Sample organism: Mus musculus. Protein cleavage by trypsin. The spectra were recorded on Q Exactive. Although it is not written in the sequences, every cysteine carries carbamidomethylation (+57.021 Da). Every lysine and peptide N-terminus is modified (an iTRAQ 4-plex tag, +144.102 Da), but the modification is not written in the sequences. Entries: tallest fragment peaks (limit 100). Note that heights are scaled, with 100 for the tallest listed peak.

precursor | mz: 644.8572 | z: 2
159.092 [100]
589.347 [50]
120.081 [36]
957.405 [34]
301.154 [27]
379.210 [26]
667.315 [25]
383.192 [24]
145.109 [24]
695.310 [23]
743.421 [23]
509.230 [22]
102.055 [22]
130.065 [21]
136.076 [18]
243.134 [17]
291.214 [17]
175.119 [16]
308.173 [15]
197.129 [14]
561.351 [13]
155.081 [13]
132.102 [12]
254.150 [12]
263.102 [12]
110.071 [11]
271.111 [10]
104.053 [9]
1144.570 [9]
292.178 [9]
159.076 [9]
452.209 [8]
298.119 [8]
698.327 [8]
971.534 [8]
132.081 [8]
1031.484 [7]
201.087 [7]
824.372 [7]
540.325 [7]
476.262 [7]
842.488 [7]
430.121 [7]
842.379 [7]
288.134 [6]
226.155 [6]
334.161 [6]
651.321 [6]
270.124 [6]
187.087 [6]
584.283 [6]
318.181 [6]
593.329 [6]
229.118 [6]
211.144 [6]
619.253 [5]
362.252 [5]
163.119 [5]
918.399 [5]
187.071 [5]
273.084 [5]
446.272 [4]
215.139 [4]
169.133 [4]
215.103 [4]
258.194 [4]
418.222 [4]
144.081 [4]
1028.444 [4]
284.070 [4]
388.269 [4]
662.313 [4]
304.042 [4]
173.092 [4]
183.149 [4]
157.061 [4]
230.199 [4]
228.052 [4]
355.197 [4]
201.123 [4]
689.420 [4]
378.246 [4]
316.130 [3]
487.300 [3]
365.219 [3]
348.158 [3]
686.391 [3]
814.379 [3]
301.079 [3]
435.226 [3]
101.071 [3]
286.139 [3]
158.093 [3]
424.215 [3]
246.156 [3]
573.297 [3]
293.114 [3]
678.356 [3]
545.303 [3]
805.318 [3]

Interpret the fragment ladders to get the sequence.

In neutral form, the 2+ precursor at m/z 644.8572 has a mass of 1287.700 Da.

b ladder from the N-terminus, baseline proton = 1.007:
b1 308.173: +307.166 = Y with the terminal +144.10
b2 379.210: +71.037 = A
b3 476.262: +97.052 = P
b4 589.347: +113.085 = L/I
b6 743.421: +154.074 = tentatively G + P, order unknown
b7 842.488: +99.067 = V
b8 971.534: +129.046 = E
Mass difference, last b ion to MH+ minus H2O: 299.16 = tentatively L/I + W, order unknown

Combined: YAPL(154.074 Da)VE(299.16 Da). These steps give only the mass of each gap. Each L may be isoleucine.

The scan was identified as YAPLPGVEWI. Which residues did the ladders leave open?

Gap 154.074 -> PG (154.074)
Gap 299.16 -> WI (299.163)
Its calculated mass is 1287.699 Da, and the precursor gives 1287.700.

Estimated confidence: confident
Peak annotations:
102.055  E immonium
132.102  y1
136.076  Y immonium
145.109  whole tag
159.092  W immonium
254.150  internal PGV
286.139  internal GVE
308.173  b1
318.181  y2
365.219  internal PLPG
379.210  b2
383.192  internal PGVE
476.262  b3
561.351  a4
589.347  b4
593.329  internal PLPGVE
743.421  b6
842.488  b7
971.534  b8